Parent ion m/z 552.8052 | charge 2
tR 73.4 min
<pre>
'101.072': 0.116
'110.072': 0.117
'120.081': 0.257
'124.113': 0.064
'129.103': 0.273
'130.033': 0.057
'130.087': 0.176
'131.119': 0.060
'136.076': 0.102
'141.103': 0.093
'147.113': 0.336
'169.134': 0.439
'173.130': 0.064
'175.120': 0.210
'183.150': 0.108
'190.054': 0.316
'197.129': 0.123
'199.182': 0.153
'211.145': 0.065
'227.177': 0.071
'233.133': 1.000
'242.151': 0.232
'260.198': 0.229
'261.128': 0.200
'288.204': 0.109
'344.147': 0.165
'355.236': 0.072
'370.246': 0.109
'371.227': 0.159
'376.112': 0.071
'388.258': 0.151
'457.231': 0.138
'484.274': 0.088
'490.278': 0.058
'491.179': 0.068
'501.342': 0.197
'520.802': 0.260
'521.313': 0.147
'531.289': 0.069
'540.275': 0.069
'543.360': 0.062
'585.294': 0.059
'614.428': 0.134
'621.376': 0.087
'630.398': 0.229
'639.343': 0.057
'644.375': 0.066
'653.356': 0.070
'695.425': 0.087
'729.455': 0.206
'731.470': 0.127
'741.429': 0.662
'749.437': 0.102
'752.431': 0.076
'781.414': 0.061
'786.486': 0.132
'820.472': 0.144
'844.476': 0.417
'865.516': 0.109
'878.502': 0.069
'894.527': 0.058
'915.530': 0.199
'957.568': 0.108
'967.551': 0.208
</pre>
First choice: M[Oxidation]LDDLLQLK [very strong, 99%]
PTMs: oxidation on M1
Molecular formula: C48H85N11O16S
Error: +5.6 ppm
Intensity explained: 46%
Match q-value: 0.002
Protein: T-complex protein 1 subunit eta (CCT7, Q99832)
Position in protein: 185-193
Protein's organism: Homo sapiens
Fragment matches: 101.072 (imm. Q) | 129.103 (y_1-H2O) | 130.087 (y_1-NH3) | 147.113 (y_1) | 197.129 (b_2-CH4SO) | 233.133 (a_2) | 260.198 (y_2) | 261.128 (b_2) | 344.147 (internal LDD) | 355.236 (internal LLQ) | 370.246 (y_3-H2O) | 371.227 (y_3-NH3) | 388.258 (y_3) | 457.231 (internal LDDL) | 491.179 (b_4) | 501.342 (y_4) | 520.802 (precursor-CH4SO++) | 614.428 (y_5) | 653.356 (b_6-CH4SO) | 729.455 (y_6) | 781.414 (b_7-CH4SO) | 844.476 (y_7) | 957.568 (y_8)

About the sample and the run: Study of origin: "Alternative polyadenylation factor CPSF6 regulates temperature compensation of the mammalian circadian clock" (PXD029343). The sample was obtained from Homo sapiens. The sample: strain: U-2 OS; material: cells. The protease used was trypsin. Recorded with HCD fragmentation (instrument: Q Exactive HF).